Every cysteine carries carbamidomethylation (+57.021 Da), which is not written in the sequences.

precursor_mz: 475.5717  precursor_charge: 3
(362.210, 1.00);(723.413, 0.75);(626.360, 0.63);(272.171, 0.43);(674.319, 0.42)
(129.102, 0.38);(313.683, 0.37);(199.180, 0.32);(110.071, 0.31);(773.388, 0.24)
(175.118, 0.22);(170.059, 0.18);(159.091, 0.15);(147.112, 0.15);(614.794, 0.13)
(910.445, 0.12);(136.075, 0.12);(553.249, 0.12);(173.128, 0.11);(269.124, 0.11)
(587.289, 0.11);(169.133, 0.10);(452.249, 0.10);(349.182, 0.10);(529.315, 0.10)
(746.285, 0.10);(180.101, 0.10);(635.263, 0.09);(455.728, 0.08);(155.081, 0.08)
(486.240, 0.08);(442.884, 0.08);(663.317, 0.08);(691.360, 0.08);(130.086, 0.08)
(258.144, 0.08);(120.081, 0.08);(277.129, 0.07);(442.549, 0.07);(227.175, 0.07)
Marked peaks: {"110.071": "Imm-H", "120.081": "Imm-F", "169.133": "a2", "175.118": "y1", "269.124": "internal PGN", "349.182": "y3", "442.549": "y12^3+", "442.884": "y12^3+ M+1", "455.728": "y8^2+", "486.240": "y4", "553.249": "internal PGNFH", "587.289": "y5", "614.794": "y11^2+", "663.317": "y12^2+", "674.319": "y6", "773.388": "y7", "910.445": "y8"}
Top hit: VPGNFHVSTHSSR
Confidence: 0.99
Could also be: none
Modified residues: none
Precursor mass error: -1.7 ppm
Cleavages seen: 9 of 12
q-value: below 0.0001
From protein: ERGIC1 (MEDL_16667, A0A8S3QZH7)
Species: Mytilus edulis
Order not shown by the fragments: G3-F5

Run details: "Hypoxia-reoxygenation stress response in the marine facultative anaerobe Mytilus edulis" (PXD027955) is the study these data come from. Species: Mytilus edulis. The sample: material: digestive gland mitochondria; extract: phosphoprotein enrichment; treatment: normoxic control. Proteolytic enzyme: trypsin. MS/MS acquired on Q Exactive.